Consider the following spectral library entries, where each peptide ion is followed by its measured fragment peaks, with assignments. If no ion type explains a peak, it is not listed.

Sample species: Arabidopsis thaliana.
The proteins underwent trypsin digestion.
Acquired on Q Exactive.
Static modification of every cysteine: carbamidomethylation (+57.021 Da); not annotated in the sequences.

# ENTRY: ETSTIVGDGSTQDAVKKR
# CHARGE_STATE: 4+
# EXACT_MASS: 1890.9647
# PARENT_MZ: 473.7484
peak_mz|intensity|Ion
145.0600|8|int(GS)
157.0970|8|int(VG)
173.0550|14|int(GD)
175.1180|24|y1
187.1430|5|int(TI-CO)
213.0860|8|b2-H2O
215.1380|5|int(TI)
230.0760|5|int(GDG)
230.1130|4|int(TQ)
231.0960|8|b2
272.1240|9|int(VGD)
300.1190|5|b3-H2O
303.2120|14|y2
401.1650|38|b4-H2O
413.7490|5|y7-H2O 2+
414.2410|6|y7-NH3 2+
419.1760|11|b4
422.7520|7|y7 2+
431.3080|20|y3
504.2660|9|a5
514.2500|29|b5-H2O
516.7920|18|y9 2+
530.3770|9|y4
532.2600|12|b5
536.2990|8|y10-H2O 2+
536.7940|6|y10-NH3 2+
545.3020|62|y10 2+
593.8100|6|y11-H2O 2+
601.4130|24|y5
602.8150|20|y11 2+
613.3170|9|b6-H2O
622.3210|27|y12-H2O 2+
631.3270|100|b6
680.8590|12|y13 2+
716.4380|25|y6
844.4970|19|y7
945.5360|10|y8
Est. probability: 99%

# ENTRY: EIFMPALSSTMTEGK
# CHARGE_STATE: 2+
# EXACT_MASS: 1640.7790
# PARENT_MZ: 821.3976
peak_mz|intensity|Ion
120.0800|50|immonium F
129.1020|4|y1-H2O
141.1020|4|int(PA-CO)
147.1130|3|y1
169.0970|11|int(PA)
204.1340|5|y2
215.1380|41|a2
225.1230|7|b2-H2O
243.1330|62|b2
251.1210|6|int(FM-CO)
279.1140|3|int(FM)
282.1800|4|int(PAL)
315.1670|3|y3-H2O
333.1760|2|y3
369.2140|2|int(PALS)
372.1900|24|b3-H2O
390.2010|48|b3
434.2240|5|y4
561.2780|18|y11 2+
565.2640|6|y5
626.7970|3|y12 2+
666.3120|3|y6
753.3470|8|y7
840.3720|19|y8
953.4580|12|y9
1024.4960|7|y10
1103.5389|7|y11-H2O
1121.5470|100|y11
1252.5780|10|y12
1399.6490|7|y13
Est. probability: 99%